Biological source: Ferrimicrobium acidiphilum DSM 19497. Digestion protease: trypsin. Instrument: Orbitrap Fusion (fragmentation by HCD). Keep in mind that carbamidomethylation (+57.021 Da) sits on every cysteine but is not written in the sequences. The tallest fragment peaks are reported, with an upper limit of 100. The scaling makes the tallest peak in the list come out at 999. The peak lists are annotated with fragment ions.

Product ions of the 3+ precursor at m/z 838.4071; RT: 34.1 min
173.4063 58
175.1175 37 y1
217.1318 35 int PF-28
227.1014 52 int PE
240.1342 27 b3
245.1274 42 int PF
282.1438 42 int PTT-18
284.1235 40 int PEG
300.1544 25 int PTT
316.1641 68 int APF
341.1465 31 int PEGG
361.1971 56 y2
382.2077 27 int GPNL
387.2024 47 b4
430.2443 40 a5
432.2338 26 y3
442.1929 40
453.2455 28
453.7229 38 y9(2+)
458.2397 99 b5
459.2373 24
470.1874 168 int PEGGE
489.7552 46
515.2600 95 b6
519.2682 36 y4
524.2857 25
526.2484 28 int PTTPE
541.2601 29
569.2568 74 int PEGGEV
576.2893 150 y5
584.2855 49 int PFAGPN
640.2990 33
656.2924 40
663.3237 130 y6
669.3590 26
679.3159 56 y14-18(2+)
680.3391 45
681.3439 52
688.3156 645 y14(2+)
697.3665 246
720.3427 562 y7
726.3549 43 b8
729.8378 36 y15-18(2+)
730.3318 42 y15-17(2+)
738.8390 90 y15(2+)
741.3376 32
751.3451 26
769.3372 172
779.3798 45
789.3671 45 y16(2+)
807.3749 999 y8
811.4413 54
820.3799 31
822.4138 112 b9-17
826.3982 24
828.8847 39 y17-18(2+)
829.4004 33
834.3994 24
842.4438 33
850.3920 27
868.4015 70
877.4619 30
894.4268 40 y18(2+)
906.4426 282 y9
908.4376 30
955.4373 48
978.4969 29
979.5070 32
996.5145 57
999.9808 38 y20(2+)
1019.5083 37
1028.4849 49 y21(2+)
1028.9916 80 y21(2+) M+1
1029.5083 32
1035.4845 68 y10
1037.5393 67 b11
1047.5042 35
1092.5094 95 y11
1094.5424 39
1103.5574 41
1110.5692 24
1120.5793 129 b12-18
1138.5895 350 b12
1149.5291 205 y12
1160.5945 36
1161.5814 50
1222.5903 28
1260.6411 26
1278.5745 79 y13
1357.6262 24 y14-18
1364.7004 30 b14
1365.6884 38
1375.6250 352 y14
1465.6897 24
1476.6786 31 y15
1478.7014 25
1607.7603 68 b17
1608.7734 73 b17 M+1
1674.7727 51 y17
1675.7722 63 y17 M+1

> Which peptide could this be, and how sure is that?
{"AAPFAGPNLPTTPEGGEVSGSGSAWR": 0.99}

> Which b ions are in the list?
b3, b4, b5, b6, b8, b11, b12, b14 and b17.